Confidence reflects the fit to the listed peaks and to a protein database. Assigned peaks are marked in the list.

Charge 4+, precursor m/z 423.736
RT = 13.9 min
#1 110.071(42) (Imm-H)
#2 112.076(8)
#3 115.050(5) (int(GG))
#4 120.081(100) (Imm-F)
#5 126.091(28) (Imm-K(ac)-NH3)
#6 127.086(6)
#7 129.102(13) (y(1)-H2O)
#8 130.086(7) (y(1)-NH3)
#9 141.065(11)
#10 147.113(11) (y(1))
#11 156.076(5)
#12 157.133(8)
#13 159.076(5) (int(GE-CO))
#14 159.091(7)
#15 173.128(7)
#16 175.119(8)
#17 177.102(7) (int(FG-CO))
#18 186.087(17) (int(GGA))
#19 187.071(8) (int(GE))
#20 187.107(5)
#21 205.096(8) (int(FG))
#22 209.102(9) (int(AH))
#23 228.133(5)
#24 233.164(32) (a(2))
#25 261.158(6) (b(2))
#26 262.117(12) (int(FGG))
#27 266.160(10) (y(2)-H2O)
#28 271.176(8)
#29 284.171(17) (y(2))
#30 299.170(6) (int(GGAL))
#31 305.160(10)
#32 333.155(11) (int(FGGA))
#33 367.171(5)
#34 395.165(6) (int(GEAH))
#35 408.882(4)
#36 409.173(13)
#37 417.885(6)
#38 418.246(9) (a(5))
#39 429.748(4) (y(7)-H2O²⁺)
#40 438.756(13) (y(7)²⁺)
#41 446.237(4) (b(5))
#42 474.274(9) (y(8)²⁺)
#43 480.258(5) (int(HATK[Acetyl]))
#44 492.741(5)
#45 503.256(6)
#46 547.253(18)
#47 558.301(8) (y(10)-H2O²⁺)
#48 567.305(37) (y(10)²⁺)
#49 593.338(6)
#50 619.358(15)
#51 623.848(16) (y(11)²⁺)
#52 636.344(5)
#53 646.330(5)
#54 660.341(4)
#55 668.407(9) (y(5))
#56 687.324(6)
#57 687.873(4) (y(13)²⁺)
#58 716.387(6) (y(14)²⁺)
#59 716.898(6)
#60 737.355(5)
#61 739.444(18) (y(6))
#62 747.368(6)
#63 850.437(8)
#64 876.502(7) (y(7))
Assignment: IFGGALGEAHATK[Acetyl]IHK (confident)
Calculated mass: 1690.9155 Da
Explained intensity: 71%
Bond coverage: 10 of 15
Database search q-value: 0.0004
Protein: Carboxyl transferase (SCO5535, O86517)
Protein's organism: Streptomyces coelicolor
Measured neutral mass: 1690.915 Da
Order taken from the database: I1-F2, G4-A5, G7-E8, T12-I14

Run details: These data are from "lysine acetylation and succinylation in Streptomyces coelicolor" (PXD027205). The analysed material came from Streptomyces coelicolor. Experimental condition: strain: M145; material: mycelium cells; medium: TSB with 50 mM glucose; time: log phase, 2 days. Digestion was done with trypsin. Instrument: Q Exactive HF-X (fragmentation by HCD).